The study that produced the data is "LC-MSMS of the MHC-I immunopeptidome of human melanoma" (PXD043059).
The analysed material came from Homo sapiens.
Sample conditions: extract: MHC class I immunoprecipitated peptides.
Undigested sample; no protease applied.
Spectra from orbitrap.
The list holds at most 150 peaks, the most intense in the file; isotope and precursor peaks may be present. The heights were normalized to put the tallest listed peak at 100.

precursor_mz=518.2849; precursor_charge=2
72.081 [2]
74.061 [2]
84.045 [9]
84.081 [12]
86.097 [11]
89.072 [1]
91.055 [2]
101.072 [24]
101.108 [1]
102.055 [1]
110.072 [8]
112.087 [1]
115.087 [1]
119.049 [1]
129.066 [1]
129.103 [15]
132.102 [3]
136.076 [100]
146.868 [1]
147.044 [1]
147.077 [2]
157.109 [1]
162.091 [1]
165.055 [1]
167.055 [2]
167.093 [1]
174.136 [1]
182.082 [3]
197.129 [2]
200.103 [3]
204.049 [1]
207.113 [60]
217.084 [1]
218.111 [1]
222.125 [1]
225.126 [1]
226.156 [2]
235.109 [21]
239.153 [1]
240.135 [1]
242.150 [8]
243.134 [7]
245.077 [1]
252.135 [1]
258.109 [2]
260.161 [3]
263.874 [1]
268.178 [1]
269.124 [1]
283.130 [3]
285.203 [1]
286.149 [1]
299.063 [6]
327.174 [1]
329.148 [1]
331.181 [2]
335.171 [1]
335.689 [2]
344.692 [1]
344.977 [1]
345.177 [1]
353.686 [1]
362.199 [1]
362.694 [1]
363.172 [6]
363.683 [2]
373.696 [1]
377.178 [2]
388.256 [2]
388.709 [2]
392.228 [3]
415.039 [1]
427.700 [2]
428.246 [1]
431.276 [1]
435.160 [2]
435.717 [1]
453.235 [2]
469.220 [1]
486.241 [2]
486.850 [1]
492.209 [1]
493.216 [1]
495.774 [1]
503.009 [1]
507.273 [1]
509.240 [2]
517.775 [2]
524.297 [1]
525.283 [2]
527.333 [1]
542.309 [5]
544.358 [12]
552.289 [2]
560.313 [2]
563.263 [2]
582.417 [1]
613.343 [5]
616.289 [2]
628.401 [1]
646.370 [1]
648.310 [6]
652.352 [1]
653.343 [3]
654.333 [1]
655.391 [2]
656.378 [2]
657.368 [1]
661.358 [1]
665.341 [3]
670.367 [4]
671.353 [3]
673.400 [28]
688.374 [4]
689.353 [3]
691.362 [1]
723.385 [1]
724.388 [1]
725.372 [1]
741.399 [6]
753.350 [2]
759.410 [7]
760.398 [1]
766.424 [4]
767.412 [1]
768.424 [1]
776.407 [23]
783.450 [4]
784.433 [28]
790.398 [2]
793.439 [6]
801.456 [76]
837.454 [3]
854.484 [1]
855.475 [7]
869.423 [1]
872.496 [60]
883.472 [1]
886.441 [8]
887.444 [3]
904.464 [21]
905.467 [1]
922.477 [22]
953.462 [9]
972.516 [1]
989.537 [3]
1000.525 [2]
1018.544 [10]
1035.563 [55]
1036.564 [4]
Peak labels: 84.045 [imm. E-H2O], 84.081 [imm. K-NH3], 86.097 [imm. L/I], 101.072 [imm. Q], 101.108 [imm. K], 102.055 [imm. E], 112.087 [imm. R-NH3], 132.102 [y1], 136.076 [imm. Y], 200.103 [internal-AQ], 207.113 [a2], 235.109 [b2], 242.150 [y2-H2O], 243.134 [y2-NH3], 258.109 [internal-QE], 260.161 [y2], 285.203 [internal-RK], 286.149 [internal-ER], 329.148 [internal-AQE], 335.171 [a3], 363.172 [b3], 388.256 [y3], 388.709 [b6++], 392.228 [y6-H2O++], 492.209 [b4], 493.216 [b4 isotope], 527.333 [y4-NH3], 542.309 [internal-QERK], 544.358 [y4], 648.310 [b5], 655.391 [y5-H2O], 656.378 [y5-NH3], 673.400 [y5], 776.407 [b6], 783.450 [y6-H2O], 784.433 [y6-NH3], 801.456 [y6], 854.484 [y7-H2O], 855.475 [y7-NH3], 872.496 [y7], 904.464 [b7], 905.467 [b7 isotope], 1035.563 [prec], 1036.564 [prec isotope]
Peptide candidates:
1) YAQERKQL (99%)
Elemental formula: C45H74N14O14 | Error: +4.2 ppm | Explained intensity: 73% | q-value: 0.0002 | From protein: Trafficking protein particle complex subunit 11 (TRAPPC11, Q7Z392) | Protein's organism: Homo sapiens | Residues the ladder does not order: none